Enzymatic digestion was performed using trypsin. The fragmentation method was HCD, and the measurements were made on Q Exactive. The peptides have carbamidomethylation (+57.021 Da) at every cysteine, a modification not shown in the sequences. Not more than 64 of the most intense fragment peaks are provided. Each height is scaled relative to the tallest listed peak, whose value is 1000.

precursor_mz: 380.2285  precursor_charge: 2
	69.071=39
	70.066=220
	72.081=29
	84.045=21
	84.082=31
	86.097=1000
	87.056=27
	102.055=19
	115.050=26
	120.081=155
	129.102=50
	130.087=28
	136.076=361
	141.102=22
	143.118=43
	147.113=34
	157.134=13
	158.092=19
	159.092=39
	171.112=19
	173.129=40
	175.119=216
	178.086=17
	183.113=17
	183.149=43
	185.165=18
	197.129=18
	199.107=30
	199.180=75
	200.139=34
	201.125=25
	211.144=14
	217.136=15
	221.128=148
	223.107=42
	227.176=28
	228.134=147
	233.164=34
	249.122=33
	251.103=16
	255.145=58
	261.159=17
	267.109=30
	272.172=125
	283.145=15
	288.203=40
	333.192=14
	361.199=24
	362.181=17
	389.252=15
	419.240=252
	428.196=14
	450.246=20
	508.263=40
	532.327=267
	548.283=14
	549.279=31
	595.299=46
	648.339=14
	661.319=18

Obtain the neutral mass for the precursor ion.
758.442 Da, the result of (m/z minus 1.00728) times 2.

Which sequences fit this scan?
{"GGILFPR": 0.95}

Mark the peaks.
175.119 [y1], 272.172 [y2], 419.240 [y3], 532.327 [y4], 115.050 [b2], 228.134 [b3], 158.092 [y1-NH3], 255.145 [y2-NH3], 87.056 [a2], 200.139 [a3], 143.118 [internal-GI-CO], 171.112 [internal-GI], 199.180 [internal-IL-CO], 227.176 [internal-IL], 233.164 [internal-LF-CO], 261.159 [internal-LF], 70.066 [imm. P], 86.097 [imm. L/I], 120.081 [imm. F]

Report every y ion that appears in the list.
y1, y2, y3 and y4.

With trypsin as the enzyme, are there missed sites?
Missed cleavages: none.

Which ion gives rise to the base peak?
The ion at m/z 86.097 is imm. L/I, corresponding to the immonium ion of leucine or isoleucine.